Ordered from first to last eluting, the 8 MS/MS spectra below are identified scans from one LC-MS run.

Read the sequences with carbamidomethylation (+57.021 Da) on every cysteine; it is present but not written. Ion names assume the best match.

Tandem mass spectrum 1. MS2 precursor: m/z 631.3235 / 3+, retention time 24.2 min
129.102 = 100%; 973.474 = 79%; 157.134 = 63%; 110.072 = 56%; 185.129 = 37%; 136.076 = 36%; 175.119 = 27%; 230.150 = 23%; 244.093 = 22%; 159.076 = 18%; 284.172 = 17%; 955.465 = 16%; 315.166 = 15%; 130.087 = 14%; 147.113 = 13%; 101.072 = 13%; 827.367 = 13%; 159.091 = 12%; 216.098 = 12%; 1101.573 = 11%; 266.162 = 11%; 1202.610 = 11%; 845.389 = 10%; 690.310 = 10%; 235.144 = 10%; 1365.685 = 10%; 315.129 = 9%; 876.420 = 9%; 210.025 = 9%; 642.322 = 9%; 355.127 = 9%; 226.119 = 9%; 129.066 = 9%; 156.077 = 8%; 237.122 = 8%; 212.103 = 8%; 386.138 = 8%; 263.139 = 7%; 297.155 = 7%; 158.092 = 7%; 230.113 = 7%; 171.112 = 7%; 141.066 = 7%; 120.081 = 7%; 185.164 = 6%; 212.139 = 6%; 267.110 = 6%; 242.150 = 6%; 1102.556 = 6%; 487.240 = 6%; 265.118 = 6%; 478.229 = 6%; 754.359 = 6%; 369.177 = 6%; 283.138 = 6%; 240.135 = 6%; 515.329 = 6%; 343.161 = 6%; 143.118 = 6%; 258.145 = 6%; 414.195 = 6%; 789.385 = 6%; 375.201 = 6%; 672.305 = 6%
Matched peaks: y1 = 147.11; y2 = 284.17; y5 = 642.32; y6 = 789.39; y7 = 876.42; y8 = 973.47; y8(2+) = 487.24; y9 = 1101.57; y10 = 1202.61; y11 = 1365.69; b2 = 185.13; b3 = 242.15; y1-18 = 129.10; y1-17 = 130.09; y2-18 = 266.16; y8-18 = 955.47; y8-18(2+) = 478.23; a2 = 157.13; int. AG = 129.07; int. AV-28 = 143.12; int. AV = 171.11; int. TQ-18 = 212.10; int. TK-18 = 212.14; int. TQ = 230.11; int. TK = 230.15; int. VY-28 = 235.14; int. YT-28 = 237.12; int. AGN(deam) = 244.09; int. VY = 263.14; int. YT = 265.12; int. EH = 267.11; int. AGN(deam)A = 315.13; int. GN(deam)AV = 343.16; int. PSFTQE = 690.31; immonium Q = 101.07; immonium H = 110.07; immonium F = 120.08; immonium Y = 136.08
Interpretation: LAGN(deam)AVYTKPSFTQEHK, probability 0.98

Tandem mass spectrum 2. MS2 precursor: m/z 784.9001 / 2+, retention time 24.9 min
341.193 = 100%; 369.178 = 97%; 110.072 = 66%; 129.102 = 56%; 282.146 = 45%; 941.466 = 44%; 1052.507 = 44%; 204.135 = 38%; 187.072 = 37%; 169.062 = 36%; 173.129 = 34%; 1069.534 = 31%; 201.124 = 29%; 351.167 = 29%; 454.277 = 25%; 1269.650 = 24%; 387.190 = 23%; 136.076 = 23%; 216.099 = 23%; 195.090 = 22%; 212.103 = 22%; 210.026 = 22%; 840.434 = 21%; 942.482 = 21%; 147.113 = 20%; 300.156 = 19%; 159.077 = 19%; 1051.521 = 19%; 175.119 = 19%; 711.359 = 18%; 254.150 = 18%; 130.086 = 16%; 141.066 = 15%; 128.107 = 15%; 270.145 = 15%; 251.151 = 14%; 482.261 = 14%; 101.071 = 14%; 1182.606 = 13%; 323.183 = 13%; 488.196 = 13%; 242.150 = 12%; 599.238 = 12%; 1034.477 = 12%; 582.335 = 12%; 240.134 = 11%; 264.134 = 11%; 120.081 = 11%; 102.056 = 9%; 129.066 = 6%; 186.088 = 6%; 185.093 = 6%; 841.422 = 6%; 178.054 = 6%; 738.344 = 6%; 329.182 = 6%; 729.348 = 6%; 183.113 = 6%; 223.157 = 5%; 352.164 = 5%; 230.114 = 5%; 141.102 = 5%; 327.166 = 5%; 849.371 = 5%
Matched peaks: y1 = 147.11; y2 = 204.14; y3 = 341.19; y4 = 454.28; y5 = 582.34; y7 = 840.43; y8 = 941.47; y9 = 1069.53; y10 = 1182.61; y11 = 1269.65; b2 = 187.07; b3 = 300.16; b4 = 387.19; y1-18 = 129.10; y1-17 = 130.09; y3-18 = 323.18; y9-18 = 1051.52; y9-17 = 1052.51; b2-18 = 169.06; b3-18 = 282.15; b4-18 = 369.18; b5-18 = 482.26; b7-18 = 711.36; a2 = 159.08; int. SI-28 = 173.13; int. SI-18 = 183.11; int. HG = 195.09; int. SI = 201.12; int. QT-18 = 212.10; int. IH-28 = 223.16; int. QT = 230.11; int. IQ = 242.15; int. IH = 251.15; int. SIQ = 329.18; int. QTEE = 488.20; immonium Q = 101.07; immonium E = 102.06; immonium H = 110.07
Interpretation: (ac)-GSISIQTEEQIHGK, probability 0.99
Organism: Homo sapiens

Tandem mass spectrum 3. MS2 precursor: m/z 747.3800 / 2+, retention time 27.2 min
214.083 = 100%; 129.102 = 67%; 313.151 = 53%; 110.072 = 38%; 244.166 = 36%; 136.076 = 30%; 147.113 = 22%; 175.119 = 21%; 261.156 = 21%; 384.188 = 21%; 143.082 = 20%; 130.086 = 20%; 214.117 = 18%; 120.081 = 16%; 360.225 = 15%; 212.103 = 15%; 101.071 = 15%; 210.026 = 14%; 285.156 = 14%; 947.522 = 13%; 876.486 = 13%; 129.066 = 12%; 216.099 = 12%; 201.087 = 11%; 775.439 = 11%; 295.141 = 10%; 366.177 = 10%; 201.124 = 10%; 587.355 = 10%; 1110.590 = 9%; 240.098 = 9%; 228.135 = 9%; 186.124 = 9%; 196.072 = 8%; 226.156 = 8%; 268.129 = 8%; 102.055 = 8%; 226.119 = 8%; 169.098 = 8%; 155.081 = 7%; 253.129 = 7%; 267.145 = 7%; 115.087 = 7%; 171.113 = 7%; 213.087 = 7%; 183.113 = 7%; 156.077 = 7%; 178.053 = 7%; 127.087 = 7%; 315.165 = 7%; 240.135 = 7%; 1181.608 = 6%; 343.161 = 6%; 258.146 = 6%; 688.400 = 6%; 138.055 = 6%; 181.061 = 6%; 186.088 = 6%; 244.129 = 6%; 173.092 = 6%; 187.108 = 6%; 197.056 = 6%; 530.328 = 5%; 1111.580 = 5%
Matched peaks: y1 = 147.11; y2 = 261.16; y3 = 360.23; y5 = 530.33; y6 = 587.36; y7 = 688.40; y8 = 775.44; y9 = 876.49; y10 = 947.52; y11 = 1110.59; y12 = 1181.61; b2 = 214.08; b3 = 313.15; b4 = 384.19; y1-18 = 129.10; y1-17 = 130.09; y2-17 = 244.13; b2-18 = 196.07; b2-17 = 197.06; b3-18 = 295.14; b4-18 = 366.18; a2 = 186.09; a3 = 285.16; int. AT-18 = 155.08; int. VA = 171.11; int. AT = 173.09; int. NV-28 = 186.12; int. NV = 214.12; int. TGG = 216.10; int. GGI = 228.14; immonium Y = 136.08
Interpretation: (ac)-GNVAYATSTGGIVNK, probability 0.99
Organism: Homo sapiens

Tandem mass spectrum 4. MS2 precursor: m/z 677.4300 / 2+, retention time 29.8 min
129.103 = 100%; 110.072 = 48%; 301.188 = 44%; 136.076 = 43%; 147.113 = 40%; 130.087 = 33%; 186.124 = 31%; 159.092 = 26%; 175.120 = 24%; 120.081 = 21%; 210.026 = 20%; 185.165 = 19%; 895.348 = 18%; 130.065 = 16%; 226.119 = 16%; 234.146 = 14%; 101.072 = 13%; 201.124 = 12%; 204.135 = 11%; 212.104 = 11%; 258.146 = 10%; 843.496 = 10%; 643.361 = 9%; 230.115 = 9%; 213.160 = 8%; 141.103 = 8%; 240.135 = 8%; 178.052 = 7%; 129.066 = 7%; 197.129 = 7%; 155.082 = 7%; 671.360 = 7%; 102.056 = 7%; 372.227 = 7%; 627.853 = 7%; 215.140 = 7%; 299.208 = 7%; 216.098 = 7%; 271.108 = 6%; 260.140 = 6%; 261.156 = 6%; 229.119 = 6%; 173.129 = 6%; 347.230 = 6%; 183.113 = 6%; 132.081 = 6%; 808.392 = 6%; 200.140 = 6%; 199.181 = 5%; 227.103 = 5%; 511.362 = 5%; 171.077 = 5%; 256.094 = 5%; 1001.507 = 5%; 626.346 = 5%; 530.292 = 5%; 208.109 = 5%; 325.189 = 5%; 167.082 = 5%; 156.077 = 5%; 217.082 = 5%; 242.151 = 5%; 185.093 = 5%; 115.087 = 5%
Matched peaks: y1 = 147.11; y2 = 204.14; y3 = 301.19; y4 = 372.23; y6 = 530.29; y9 = 843.50; b2 = 213.16; b5 = 511.36; y1-18 = 129.10; y1-17 = 130.09; y2-18 = 186.12; a2 = 185.17; int. SAA-18 = 212.10; int. APG = 226.12; int. SAA = 230.12; int. AAP = 240.14; int. VSA = 258.15; int. LGK = 299.21
Interpretation: VLGKITLVSAAPGK, probability 0.99
Organism: Homo sapiens

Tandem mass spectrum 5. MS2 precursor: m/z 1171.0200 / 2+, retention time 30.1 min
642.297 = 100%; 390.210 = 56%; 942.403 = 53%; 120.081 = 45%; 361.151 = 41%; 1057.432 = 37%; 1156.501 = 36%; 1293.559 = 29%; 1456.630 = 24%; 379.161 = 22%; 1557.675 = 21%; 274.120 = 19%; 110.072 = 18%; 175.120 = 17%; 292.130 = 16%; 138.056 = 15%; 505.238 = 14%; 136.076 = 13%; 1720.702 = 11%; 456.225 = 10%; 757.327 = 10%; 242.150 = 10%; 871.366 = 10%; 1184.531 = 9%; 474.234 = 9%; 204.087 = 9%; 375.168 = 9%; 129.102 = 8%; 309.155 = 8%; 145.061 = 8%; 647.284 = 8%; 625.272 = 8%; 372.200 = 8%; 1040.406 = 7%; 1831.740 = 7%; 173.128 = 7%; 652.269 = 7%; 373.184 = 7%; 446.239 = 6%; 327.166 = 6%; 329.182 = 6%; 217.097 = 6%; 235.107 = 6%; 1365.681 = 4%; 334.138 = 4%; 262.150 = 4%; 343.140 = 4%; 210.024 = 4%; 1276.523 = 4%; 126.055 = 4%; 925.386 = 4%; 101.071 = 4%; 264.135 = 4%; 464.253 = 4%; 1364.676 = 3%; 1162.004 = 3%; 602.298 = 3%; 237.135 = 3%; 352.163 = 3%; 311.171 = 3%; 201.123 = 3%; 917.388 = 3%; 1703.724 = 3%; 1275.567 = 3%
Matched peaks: y1 = 175.12; y2 = 262.15; y3 = 390.21; y4 = 505.24; y5 = 642.30; y6 = 757.33; y7 = 871.37; y8 = 942.40; y9 = 1057.43; y10 = 1156.50; y11 = 1293.56; y11(2+) = 647.28; y12 = 1456.63; y13 = 1557.68; b2 = 145.06; b3 = 292.13; b4 = 379.16; b10 = 1184.53; y3-18 = 372.20; y3-17 = 373.18; y5-17 = 625.27; y8-17 = 925.39; y9-17 = 1040.41; y11-17 = 1276.52; y14-17 = 1703.72; b3-18 = 274.12; b4-18 = 361.15; b5-18 = 474.23; b6-18 = 602.30; a3 = 264.14; parent-17(2+) = 1162.00; int. SI-28 = 173.13; int. SI = 201.12; int. SF-18 = 217.10; int. SF = 235.11; int. HV = 237.14; int. IQ = 242.15; int. SIQ-18 = 311.17; int. SIQ = 329.18; int. HVD = 352.16; immonium Q = 101.07; immonium H = 110.07; immonium F = 120.08; immonium Y = 136.08
Interpretation: GSFSIQYTYHVDANDHDQSR with an M+1 precursor, probability 0.90
Organism: Homo sapiens

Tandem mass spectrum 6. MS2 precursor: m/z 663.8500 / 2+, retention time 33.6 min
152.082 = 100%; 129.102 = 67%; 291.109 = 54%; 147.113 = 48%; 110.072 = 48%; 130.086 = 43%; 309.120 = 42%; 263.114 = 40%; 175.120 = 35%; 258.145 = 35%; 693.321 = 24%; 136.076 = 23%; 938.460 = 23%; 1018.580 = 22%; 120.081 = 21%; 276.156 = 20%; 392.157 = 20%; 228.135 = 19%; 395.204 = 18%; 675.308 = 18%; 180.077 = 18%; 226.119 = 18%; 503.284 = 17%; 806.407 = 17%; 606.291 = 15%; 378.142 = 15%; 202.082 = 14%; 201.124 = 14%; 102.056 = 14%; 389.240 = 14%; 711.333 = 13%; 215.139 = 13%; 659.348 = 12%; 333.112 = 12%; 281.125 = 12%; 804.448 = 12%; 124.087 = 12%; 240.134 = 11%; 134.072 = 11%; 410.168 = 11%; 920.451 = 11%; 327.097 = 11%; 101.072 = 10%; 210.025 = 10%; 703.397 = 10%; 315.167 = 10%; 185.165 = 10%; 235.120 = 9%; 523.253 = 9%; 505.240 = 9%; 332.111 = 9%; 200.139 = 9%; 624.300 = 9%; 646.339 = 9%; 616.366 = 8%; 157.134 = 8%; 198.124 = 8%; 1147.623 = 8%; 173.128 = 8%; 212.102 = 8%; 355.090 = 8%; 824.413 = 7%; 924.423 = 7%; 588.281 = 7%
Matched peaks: y1 = 147.11; y2 = 276.16; y3 = 389.24; y4 = 503.28; y5 = 616.37; y6 = 703.40; y7 = 804.45; y9 = 1018.58; y10 = 1147.62; b1 = 180.08; b2 = 309.12; b3 = 410.17; b4 = 523.25; b5 = 624.30; b6 = 711.33; b7 = 824.41; b8 = 938.46; y1-18 = 129.10; y1-17 = 130.09; y2-18 = 258.15; b2-18 = 291.11; b3-18 = 392.16; b4-18 = 505.24; b5-18 = 606.29; b6-18 = 693.32; b7-18 = 806.41; b8-18 = 920.45; a1 = 152.08; a2 = 281.13; int. SL-28 = 173.13; int. LN-28 = 200.14; int. SL = 201.12; int. TL = 215.14; int. LN = 228.14; int. SLN = 315.17; immonium E = 102.06; immonium H = 110.07
Interpretation: (ac)-HETLTSLNLEK, probability 0.99
Organism: Homo sapiens

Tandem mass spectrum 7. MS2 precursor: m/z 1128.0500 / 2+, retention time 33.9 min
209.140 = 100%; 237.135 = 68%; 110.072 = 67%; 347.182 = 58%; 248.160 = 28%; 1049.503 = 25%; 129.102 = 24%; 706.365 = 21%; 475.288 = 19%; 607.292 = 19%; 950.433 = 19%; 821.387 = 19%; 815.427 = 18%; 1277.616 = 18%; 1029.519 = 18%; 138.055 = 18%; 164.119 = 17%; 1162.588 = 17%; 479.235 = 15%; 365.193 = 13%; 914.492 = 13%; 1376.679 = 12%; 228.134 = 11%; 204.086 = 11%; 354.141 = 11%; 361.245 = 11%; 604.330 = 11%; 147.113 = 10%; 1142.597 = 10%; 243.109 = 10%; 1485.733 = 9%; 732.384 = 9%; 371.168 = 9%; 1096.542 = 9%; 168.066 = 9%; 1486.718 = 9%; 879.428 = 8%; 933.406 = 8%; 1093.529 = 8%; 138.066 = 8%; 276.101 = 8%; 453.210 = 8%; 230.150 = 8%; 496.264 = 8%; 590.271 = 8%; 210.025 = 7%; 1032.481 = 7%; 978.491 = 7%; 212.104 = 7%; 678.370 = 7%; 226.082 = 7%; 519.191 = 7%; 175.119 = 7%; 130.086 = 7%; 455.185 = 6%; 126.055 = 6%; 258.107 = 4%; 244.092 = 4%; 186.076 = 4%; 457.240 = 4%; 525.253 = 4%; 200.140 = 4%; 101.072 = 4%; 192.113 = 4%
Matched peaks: y1 = 147.11; y2 = 248.16; y3 = 361.25; y4 = 475.29; y5 = 604.33; y6 = 732.38; y7 = 879.43; y8 = 978.49; y9 = 1093.53; b2 = 237.14; b3 = 365.19; b4 = 479.24; b5 = 607.29; b6 = 706.37; b7 = 821.39; b8 = 950.43; b9 = 1049.50; b9(2+) = 525.25; b10 = 1162.59; b11 = 1277.62; b12 = 1376.68; y1-18 = 129.10; y1-17 = 130.09; y2-18 = 230.15; y7-64 = 815.43; y8-64 = 914.49; y9-64 = 1029.52; y10-64 = 1142.60; y13-64 = 1485.73; b3-18 = 347.18; b5-17 = 590.27; b8-17 = 933.41; b9-17 = 1032.48; a2 = 209.14; a6 = 678.37; int. VQ-28 = 200.14; int. EN-18 = 226.08; int. VQ = 228.13; int. QN = 243.11; int. EN = 244.09; int. QE = 258.11; int. M(ox)Q = 276.10; int. QNQ = 371.17; immonium Q = 101.07; immonium H = 110.07
Interpretation: HVQNQVDEVIDVM(ox)QENITK, probability 0.99
Organism: Homo sapiens

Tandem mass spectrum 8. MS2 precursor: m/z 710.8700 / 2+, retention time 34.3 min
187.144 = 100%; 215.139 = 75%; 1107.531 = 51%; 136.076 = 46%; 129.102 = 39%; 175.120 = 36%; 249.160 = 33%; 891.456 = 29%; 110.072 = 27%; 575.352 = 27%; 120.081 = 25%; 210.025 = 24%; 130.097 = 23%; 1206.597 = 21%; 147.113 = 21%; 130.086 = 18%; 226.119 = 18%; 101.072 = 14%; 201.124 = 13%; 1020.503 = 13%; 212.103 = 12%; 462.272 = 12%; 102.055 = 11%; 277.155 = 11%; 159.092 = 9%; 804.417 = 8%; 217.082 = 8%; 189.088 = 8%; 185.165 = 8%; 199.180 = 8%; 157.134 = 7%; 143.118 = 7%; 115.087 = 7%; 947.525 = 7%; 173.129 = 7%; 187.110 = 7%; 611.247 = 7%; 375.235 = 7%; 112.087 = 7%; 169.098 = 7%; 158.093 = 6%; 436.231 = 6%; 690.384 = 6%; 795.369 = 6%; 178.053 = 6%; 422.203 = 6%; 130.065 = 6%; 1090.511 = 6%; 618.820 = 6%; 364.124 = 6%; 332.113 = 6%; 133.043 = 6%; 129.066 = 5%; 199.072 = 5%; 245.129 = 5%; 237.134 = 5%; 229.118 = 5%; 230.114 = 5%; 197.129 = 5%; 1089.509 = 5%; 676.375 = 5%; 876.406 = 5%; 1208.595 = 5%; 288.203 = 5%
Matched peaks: y1 = 175.12; y2 = 288.20; y3 = 375.24; y4 = 462.27; y5 = 575.35; y6 = 690.38; y7 = 804.42; y8 = 891.46; y9 = 1020.50; y10 = 1107.53; y11 = 1206.60; b2 = 215.14; y1-17 = 158.09; y10-18 = 1089.51; y10-17 = 1090.51; b2-18 = 197.13; a2 = 187.14; int. VS-18 = 169.10; int. LS-28 = 173.13; int. VS = 187.11; int. SQ(deam)-28 = 189.09; int. SQ(deam)-18 = 199.07; int. LS = 201.12; int. SQ(deam) = 217.08; int. DL = 229.12; immonium R-17 = 112.09
Interpretation: TLVSQ(deam)SNDLSSLR, probability 0.99
Organism: Homo sapiens

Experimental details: The sample comes from Homo sapiens. Sample details: material: ejaculated spermatozoa. Digestion: trypsin. Fragmentation: HCD.